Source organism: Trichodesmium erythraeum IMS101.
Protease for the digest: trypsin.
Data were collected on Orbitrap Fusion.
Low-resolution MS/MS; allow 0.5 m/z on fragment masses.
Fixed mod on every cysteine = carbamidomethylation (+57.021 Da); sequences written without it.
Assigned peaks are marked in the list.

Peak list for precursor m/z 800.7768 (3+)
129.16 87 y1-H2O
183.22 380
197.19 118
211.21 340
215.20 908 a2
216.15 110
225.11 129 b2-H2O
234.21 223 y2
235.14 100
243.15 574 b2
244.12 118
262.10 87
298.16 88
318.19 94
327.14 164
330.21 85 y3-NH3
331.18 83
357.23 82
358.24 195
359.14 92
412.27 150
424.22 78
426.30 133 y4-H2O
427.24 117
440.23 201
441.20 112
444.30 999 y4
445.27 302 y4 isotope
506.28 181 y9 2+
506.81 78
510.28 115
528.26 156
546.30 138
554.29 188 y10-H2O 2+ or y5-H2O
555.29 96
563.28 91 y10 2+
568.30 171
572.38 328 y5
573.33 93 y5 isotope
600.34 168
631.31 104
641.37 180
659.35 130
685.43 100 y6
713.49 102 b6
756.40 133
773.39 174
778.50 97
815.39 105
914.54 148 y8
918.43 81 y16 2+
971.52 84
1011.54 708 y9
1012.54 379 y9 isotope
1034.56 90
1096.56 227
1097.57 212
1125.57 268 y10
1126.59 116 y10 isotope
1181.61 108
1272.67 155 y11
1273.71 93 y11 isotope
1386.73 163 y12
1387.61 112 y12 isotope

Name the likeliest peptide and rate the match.
#1 EILPLFSTLNFNPDNIKPLSK, 0.99

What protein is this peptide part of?
Transcriptional regulator, LysR family (Tery_2009, Q113R7), residues 299 to 319.